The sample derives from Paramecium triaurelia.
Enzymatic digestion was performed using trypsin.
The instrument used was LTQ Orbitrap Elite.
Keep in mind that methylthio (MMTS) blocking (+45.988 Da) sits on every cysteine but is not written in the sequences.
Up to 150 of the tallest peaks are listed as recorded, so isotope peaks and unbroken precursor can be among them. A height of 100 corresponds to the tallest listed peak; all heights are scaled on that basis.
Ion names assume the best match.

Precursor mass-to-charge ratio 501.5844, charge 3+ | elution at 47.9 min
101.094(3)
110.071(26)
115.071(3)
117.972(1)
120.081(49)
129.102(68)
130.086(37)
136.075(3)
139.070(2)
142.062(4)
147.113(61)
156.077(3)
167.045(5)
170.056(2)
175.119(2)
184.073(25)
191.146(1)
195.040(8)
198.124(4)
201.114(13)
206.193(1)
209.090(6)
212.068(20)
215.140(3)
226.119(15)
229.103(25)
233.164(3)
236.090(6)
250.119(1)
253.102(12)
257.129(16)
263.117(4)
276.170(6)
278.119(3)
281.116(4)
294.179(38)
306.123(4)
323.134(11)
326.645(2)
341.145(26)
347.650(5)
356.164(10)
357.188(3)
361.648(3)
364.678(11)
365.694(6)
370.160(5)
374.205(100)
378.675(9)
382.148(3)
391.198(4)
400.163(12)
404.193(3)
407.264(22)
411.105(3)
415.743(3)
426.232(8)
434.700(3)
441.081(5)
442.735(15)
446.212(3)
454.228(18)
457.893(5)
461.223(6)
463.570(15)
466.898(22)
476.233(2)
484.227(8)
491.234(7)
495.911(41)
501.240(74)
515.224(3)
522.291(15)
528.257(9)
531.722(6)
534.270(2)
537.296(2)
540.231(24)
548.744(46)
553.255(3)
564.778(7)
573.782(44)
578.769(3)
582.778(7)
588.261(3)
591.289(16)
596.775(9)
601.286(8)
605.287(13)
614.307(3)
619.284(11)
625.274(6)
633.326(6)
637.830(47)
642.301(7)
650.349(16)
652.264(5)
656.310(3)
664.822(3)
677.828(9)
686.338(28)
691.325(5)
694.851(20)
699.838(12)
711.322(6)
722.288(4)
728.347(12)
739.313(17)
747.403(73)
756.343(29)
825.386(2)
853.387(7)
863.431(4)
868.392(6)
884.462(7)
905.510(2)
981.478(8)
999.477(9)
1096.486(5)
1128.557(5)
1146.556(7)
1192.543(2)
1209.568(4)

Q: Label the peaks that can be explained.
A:
* 374.205 = y6²⁺
* 747.403 = y6
* 129.102 = y1-H2O
* 147.113 = y1
* 120.081 = immonium F
* 637.830 = y10²⁺
* 548.744 = b9²⁺
* 573.782 = y9²⁺
* 495.911 = parent-NH3³⁺
* 294.179 = y2
* 130.086 = y1-NH3
* 756.343 = b6
* 686.338 = y11-NH3²⁺
* 341.145 = int PQD
* 110.071 = immonium H
* 540.231 = b9-NH3²⁺
* 407.264 = y3
* 694.851 = y11²⁺
* 212.068 = b2-NH3
* 454.228 = int PQDI
* 739.313 = b6-NH3
* 650.349 = y5
* 591.289 = a5
* 442.735 = y7²⁺
* 226.119 = int PQ
* 522.291 = y4
* 463.570 = y11³⁺
* 605.287 = b10²⁺
* 400.163 = int FDH
* 728.347 = a6
* 619.284 = b5
* 378.675 = b6²⁺
* 596.775 = b10-NH3²⁺
* 528.257 = int KFDH
* 981.478 = y8-H2O
* 491.234 = b8²⁺
* 884.462 = y7
* 564.778 = y9-H2O²⁺
* 1146.556 = y9
* 853.387 = b7
* 276.170 = y2-H2O
* 633.326 = y5-NH3
* 365.694 = y6-NH3²⁺
* 370.160 = b6-NH3²⁺
* 1128.557 = y9-H2O
* 1096.486 = b9
* 198.124 = int PQ-CO
* 391.198 = int KFD
* 1209.568 = b10
* 357.188 = b3
* 1192.543 = b10-NH3

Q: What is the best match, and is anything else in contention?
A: NNKFDHPQDIFK
ID confidence: 99%
Other contenders: nothing close